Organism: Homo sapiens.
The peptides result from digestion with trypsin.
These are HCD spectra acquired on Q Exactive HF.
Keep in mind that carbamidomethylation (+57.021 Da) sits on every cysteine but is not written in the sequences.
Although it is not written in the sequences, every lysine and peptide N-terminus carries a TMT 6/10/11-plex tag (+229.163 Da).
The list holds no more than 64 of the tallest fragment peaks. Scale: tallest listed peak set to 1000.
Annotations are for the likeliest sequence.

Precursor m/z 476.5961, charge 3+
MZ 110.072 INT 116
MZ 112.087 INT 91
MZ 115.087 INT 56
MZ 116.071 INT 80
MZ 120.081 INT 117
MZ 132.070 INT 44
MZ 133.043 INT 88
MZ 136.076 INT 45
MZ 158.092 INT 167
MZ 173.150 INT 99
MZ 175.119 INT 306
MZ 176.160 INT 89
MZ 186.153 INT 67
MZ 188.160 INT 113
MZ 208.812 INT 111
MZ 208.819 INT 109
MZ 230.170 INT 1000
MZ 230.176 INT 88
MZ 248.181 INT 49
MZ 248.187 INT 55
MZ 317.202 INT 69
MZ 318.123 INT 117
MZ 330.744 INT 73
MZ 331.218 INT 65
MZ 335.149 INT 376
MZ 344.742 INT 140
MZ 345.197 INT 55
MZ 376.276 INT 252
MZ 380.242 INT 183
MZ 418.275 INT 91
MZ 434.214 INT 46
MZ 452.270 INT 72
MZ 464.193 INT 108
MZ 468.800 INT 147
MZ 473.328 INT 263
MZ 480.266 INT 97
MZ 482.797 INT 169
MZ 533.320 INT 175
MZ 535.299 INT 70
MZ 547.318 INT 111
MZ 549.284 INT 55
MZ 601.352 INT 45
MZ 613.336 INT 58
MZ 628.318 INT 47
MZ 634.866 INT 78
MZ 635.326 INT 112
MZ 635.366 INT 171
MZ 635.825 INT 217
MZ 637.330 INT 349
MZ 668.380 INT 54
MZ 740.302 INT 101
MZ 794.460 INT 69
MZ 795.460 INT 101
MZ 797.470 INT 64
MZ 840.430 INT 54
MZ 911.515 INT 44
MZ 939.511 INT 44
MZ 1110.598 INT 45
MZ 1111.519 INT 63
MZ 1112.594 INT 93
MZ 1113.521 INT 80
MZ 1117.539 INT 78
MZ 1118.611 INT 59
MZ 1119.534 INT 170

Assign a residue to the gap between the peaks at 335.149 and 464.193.
Spacing 129.044 -> glutamate (E), residue mass 129.043.

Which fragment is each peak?
175.119 y(1), 335.149 y(2), 464.193 y(3), 740.302 y(5), 549.284 y(6)++, 331.218 b(1), 344.742 b(2)++, 418.275 b(3)++, 482.797 b(4)++, 547.318 b(5)++, 158.092 y(1)-NH3, 318.123 y(2)-NH3, 112.087 imm. R-NH3, 120.081 imm. F, 133.043 imm. C(cam), 230.170 cleaved tag

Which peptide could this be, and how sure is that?
- TKFEECR (prob. 99%)